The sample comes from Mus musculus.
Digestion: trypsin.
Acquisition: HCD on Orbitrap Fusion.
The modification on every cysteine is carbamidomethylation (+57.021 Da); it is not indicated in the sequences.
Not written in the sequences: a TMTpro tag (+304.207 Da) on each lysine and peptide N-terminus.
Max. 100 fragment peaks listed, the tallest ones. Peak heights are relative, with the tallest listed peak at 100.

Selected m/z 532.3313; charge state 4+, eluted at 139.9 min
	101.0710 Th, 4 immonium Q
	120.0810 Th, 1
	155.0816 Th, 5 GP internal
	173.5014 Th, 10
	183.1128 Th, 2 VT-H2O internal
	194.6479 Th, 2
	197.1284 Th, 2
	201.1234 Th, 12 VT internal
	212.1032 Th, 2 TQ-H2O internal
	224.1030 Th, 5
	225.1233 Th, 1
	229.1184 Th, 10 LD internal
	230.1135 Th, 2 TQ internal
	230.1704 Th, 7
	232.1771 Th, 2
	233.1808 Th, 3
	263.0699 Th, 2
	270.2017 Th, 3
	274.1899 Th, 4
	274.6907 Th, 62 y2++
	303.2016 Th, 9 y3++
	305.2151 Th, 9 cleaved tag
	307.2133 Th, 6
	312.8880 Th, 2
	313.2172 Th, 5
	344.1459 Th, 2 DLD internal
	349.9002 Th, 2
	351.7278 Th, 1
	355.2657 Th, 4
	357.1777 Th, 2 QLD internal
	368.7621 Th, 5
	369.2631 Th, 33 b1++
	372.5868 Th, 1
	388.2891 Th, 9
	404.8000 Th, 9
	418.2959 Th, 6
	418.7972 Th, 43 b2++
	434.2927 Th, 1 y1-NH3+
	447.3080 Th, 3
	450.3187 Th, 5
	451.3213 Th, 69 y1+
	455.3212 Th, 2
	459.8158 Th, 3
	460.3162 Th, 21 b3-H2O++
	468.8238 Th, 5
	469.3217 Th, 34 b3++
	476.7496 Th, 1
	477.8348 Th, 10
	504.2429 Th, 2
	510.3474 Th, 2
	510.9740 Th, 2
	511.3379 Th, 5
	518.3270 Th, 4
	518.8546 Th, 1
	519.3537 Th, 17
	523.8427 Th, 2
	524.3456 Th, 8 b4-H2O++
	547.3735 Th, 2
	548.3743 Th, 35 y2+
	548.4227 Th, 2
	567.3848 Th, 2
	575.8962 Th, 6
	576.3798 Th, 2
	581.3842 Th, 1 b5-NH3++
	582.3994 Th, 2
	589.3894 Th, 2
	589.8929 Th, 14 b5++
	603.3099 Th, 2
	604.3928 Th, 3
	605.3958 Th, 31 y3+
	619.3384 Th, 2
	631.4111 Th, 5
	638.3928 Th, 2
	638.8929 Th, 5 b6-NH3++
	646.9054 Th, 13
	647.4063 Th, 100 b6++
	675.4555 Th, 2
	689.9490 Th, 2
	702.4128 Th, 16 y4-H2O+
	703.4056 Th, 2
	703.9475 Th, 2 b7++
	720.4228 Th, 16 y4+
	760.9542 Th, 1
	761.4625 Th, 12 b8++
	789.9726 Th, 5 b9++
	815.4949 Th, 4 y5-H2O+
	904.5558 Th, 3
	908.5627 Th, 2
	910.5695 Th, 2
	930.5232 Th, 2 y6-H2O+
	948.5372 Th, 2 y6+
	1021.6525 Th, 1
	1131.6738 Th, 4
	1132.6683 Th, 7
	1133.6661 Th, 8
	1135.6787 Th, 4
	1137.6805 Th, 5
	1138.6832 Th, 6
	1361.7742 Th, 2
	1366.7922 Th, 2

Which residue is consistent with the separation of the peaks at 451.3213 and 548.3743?
The gap amounts to 97.0530; the matching residue is proline (P) at residue mass 97.0528.

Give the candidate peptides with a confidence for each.
- KVTQLDLDGPK	confident

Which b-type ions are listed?
b1, b2, b3, b5, b6, b7, b8 and b9.

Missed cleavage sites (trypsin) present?
1, C-terminal to K1.